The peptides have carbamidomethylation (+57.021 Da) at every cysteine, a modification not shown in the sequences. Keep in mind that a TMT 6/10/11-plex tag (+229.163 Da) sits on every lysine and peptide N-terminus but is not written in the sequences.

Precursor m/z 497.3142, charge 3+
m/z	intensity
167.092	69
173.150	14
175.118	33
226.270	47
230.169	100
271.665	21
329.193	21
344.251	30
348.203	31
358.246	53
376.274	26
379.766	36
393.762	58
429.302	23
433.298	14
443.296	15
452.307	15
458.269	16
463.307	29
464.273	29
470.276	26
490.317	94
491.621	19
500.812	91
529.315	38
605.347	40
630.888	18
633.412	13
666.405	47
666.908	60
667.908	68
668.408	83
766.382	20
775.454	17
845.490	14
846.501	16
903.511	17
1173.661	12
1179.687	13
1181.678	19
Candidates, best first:
1. KGAAVDGGK [99%]
Mods: only the fixed ones; Calculated monoisotopic mass: 1488.9233 Da; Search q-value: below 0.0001; From protein: B-cell receptor-associated protein 31 (BCAP31, P51572); Protein positions: 159-167; Protein's organism: Homo sapiens; Order taken from the database: none
Ions assigned: 230.169 -> whole tag; 490.317 -> y3; 500.812 -> b6++; 393.762 -> b4++; 358.246 -> b3++; 605.347 -> y4; 529.315 -> b7++; 376.274 -> y1; 903.511 -> y8; 775.454 -> y6; 846.501 -> y7; 443.296 -> b5++; 433.298 -> y2

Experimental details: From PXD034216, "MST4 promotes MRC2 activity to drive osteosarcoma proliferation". This one is from Homo sapiens. Experimental condition: strain: SaOS-2; material: osteosarcoma cells; tmt mix: MST4 overexpression and empty vector control, three replicates each. The sample was digested using trypsin. The instrument was Orbitrap Fusion, and the fragmentation method was HCD.